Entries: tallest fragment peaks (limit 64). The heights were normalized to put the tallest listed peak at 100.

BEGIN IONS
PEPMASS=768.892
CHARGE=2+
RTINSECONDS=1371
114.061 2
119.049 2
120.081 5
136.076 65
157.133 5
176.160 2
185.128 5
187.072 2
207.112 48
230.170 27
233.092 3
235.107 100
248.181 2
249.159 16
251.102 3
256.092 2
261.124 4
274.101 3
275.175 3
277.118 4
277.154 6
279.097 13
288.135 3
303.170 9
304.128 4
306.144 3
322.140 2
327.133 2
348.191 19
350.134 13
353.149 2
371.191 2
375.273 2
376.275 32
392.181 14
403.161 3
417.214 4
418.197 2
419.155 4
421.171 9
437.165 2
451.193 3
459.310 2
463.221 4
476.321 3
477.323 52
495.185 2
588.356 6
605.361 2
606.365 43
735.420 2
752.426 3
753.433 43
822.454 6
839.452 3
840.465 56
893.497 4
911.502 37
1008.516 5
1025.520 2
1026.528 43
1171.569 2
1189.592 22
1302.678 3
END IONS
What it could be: {"YALYDASFETK[TMT6plex]": "99%"}
Elemental formula: C69[13C]4H106N13[15N]O22; Protein match: Destrin (DSTN, P18359); Species: Gallus gallus
Explained peaks: {"120.08": "imm(F)", "136.08": "imm(Y)", "157.13": "internal-AL-CO", "185.13": "internal-AL", "187.07": "internal-DA", "207.11": "a2", "230.17": "tag ion", "235.11": "b2", "249.16": "internal-LY-CO", "251.10": "internal-YD-CO", "256.09": "internal-DAS-H2O", "274.10": "internal-DAS", "277.12": "internal-FE", "277.15": "internal-LY", "279.10": "internal-YD", "288.14": "internal-ASF-H2O", "306.14": "internal-ASF", "348.19": "b3", "350.13": "internal-YDA", "376.28": "y1", "392.18": "internal-LYD", "421.17": "internal-DASF", "437.17": "internal-YDAS", "459.31": "y2-H2O", "463.22": "internal-ALYD", "477.32": "y2", "588.36": "y3-H2O", "606.37": "y3", "735.42": "y4-H2O", "753.43": "y4", "822.45": "y5-H2O", "840.47": "y5", "893.50": "y6-H2O", "911.50": "y6", "1008.52": "y7-H2O", "1026.53": "y7", "1189.59": "y8", "1302.68": "y9"}

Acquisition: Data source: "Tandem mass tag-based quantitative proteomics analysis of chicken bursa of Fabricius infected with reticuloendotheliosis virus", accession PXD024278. Sample from Gallus gallus. Experimental condition: strain: specific-pathogen-free chicken; material: bursa of Fabricius; fraction: 5. Proteins were proteolysed with trypsin. Spectra from Q Exactive Plus, fragmentation method HCD.